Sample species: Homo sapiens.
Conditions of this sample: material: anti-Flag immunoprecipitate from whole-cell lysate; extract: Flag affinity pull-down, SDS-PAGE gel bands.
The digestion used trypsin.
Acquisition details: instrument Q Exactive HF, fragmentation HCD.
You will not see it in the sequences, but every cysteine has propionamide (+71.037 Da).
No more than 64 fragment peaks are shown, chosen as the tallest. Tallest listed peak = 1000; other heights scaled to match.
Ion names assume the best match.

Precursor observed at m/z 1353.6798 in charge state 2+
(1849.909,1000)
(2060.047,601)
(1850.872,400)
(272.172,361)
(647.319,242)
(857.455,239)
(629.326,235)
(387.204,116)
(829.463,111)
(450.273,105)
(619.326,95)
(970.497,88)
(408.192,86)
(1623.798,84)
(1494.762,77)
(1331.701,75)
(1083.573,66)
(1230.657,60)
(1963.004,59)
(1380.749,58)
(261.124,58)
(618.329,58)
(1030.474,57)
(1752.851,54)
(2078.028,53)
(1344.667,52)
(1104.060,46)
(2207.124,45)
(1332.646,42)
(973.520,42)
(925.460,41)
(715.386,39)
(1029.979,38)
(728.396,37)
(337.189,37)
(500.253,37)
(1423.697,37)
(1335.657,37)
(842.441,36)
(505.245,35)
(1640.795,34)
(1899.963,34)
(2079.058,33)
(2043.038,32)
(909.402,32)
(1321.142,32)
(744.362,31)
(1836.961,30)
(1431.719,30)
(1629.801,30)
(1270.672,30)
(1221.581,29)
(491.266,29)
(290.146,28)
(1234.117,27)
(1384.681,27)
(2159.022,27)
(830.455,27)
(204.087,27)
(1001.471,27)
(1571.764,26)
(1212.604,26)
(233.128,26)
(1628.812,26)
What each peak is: internal PY-CO = 233.128; internal PY = 261.124; y2+ = 290.146; b3+ = 337.189; internal PYF = 408.192; b4+ = 500.253; internal PYFP = 505.245; internal PYFPI = 618.329; a5+ = 619.326; y5+ = 629.326; b5+ = 647.319; internal PYFPIP = 715.386; y6+ = 728.396; b6+ = 744.362; a7+ = 829.463; y7+ = 842.441; b7+ = 857.455; y15++ = 925.460; y8+ = 970.497; y9+ = 1083.573; y18++ = 1104.060; b10+ = 1212.604; y10+ = 1230.657; y20++ = 1234.117; y11+ = 1331.701; p-H2O++ = 1344.667; y12+ = 1494.762; b13+ = 1623.798; y14+ = 1752.851; y15+ = 1849.909; y16+ = 1963.004; y17-NH3+ = 2043.038; y17+ = 2060.047; b17+ = 2078.028; y18+ = 2207.124
First choice: [-18.0106]-EKPYFPIPEEYTFIQNVPLEDR
Confidence: 75%
Competing matches: none in contention
Neutral mass: 2705.345 Da